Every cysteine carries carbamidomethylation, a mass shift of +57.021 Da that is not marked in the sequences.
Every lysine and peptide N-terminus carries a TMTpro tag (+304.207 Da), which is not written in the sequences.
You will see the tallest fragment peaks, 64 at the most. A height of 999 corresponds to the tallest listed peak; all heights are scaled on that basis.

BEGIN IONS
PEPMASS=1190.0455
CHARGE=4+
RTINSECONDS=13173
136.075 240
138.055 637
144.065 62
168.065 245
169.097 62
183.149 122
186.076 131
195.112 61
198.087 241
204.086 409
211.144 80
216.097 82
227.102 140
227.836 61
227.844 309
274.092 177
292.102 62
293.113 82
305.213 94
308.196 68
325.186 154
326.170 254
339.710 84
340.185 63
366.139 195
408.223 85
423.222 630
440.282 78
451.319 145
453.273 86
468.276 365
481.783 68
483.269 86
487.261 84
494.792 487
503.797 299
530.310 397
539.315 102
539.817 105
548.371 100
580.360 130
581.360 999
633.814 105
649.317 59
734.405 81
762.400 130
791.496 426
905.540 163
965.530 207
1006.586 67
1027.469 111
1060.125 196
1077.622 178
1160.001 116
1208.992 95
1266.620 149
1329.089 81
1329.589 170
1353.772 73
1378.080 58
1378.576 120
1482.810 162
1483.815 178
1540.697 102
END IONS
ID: YLPLNTALYEPPLDPELPALDS[+79.9663]DGDS[+79.9663]DDGEDGRGDEK
Conf.: fairly confident
PTMs: phosphorylation on S22 and phosphorylation on S26 | Elemental formula: C187[13C]14H310N44[15N]4O80P2 | Precursor error: +0.8 ppm | Bonds covered: 12 of 36 | Source protein: PHD finger protein 10 (PHF10, Q8WUB8) | Protein positions: 276-312 | Organism: Homo sapiens | Measured neutral mass: 4756.153 Da
Assignments:
581.36 → b2
423.22 → int(PPLD)
791.50 → b4
468.28 → b1
326.17 → int(PLD)
136.08 → imm(Y)
965.53 → y6
1483.82 → b10 M+1
1077.62 → b7
905.54 → b5
1482.81 → b10
325.19 → int(PLN)
1266.62 → y9
451.32 → y1
580.36 → y2
1378.58 → y23-98^2+ M+1
633.81 → y9^2+
305.21 → tag ion
483.27 → y6^2+
734.41 → y4-18
440.28 → a1
1353.77 → b9
308.20 → int(PPL)
1006.59 → b6
340.19 → int(PEL)
649.32 → int(PPLDPE)
1378.08 → y23-98^2+

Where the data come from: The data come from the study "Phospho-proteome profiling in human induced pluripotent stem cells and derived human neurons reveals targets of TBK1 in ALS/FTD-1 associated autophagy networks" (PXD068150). The analysed material came from Homo sapiens. The sample: method: TMTpro 18-plex, Orbitrap HCD MS2. enzyme=trypsin. Method used for fragmentation: HCD.